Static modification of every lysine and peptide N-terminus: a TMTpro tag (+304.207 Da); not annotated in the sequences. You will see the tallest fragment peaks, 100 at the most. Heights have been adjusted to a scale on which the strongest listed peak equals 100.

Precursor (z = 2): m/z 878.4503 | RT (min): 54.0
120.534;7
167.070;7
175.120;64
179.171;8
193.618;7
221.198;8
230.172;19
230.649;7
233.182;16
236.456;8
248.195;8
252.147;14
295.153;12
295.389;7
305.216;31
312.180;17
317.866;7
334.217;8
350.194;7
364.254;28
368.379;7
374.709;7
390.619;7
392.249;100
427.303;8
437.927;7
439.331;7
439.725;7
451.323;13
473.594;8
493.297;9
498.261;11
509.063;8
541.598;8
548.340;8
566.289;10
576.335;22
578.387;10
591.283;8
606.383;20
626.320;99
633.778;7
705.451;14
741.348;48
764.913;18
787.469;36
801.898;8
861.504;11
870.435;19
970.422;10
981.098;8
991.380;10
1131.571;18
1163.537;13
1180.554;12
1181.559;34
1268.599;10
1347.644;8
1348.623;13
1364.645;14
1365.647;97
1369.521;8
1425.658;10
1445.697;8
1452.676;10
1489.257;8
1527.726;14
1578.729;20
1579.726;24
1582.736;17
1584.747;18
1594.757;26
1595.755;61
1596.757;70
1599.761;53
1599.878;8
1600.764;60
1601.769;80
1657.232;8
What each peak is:
* 175.120 = y1
* 312.180 = y2
* 498.261 = y3
* 626.320 = y4
* 741.348 = y5
* 970.422 = y7
* 1180.554 = y9
* 1364.645 = y11
* 392.249 = b1
* 576.335 = b3
* 295.153 = y2-NH3
* 1163.537 = y9-NH3
* 364.254 = a1
* 548.340 = a3
* 305.216 = intact tag
Leading candidate: SPSPLNDDQWHR [very strong, 99%]
Mods: only the fixed ones
Elemental formula: C70[13C]7H115N21[15N]2O24
Monoisotopic mass: 1754.8661 Da
Share of listed intensity explained: 31%
Species: Mus musculus
Neutral mass: 1754.886 Da
Residues the ladder does not order: P2-S3, P4-L5, N6-D7

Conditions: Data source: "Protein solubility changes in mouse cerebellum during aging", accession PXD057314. Material from Mus musculus was analysed. Recorded for this sample: run type: fraction series; material: cerebellum; fraction: 54. Digestion protease: trypsin. Spectra were acquired by HCD fragmentation; the instrument was Orbitrap Exploris 480.